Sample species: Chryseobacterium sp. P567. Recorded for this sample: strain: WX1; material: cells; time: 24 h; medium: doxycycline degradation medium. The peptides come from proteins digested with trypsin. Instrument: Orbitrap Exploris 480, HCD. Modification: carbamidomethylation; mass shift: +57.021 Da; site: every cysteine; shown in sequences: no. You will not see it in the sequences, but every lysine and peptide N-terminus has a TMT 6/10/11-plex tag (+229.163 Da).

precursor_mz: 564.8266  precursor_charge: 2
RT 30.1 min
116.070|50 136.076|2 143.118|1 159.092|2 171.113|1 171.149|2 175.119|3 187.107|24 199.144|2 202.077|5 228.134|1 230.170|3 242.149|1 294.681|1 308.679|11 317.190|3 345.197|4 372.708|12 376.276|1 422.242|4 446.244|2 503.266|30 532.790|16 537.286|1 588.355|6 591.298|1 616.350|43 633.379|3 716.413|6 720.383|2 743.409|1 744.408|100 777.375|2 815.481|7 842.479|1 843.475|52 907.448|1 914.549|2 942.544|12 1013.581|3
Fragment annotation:
mz,ion
744.408,b5+
843.475,b6+
116.070,y1+
616.350,b4+
503.266,b3+
187.107,y2+
942.544,b7+
815.481,a6+
588.355,a4+
716.413,a5+
345.197,b1+
1013.581,b8+
230.170,cleaved tag
199.144,internal VV
446.244,b2+
171.149,internal VV-CO
914.549,a7+
143.118,internal GI-CO
171.113,internal GI
228.134,internal QV
242.149,internal IQ
Assignment: DTGIQVVAP
Chance of being right: 99%
PTMs: only the fixed ones | Precursor error: -0.2 ppm | Share of listed intensity explained: 83% | Protein: oxoglutarate dehydrogenase (succinyl-transferring) (EU348_07545, A0A411DKZ5) | Residues: 891-899 | Residues whose order the peaks leave open: none